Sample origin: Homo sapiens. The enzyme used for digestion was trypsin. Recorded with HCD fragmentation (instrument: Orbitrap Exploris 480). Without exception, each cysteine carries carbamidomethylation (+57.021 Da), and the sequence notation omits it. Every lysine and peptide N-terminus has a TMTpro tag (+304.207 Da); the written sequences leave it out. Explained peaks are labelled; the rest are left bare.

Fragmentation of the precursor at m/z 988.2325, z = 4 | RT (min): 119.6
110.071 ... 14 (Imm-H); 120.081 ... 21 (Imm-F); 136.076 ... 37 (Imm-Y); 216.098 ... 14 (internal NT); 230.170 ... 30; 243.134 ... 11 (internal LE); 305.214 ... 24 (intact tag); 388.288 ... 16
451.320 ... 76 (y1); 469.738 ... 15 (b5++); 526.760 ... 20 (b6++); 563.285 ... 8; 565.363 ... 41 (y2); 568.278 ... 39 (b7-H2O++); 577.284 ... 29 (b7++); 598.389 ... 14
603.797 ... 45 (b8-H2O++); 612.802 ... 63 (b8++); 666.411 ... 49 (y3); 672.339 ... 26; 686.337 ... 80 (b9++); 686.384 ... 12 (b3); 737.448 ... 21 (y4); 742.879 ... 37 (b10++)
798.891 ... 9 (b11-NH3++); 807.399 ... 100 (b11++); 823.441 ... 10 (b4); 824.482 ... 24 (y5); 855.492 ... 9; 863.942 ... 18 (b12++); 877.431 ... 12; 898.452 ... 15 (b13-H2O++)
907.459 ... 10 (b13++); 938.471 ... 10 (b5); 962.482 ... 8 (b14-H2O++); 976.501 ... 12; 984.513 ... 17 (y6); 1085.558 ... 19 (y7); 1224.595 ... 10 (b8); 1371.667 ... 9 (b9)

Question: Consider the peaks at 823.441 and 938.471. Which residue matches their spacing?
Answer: The interval measures 115.030 and matches aspartate (D), residue mass 115.027.

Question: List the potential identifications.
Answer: {"FSFHDNTAFLEISQLEGTDSGTYTCSATNK": "99%"}

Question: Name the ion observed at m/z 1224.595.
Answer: The ion b8 accounts for m/z 1224.595: the first 8 residues (FSFHDNTA), charge 1+.

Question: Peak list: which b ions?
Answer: b3, b4, b5, b6, b7, b8, b9, b10, b11, b12 and b13.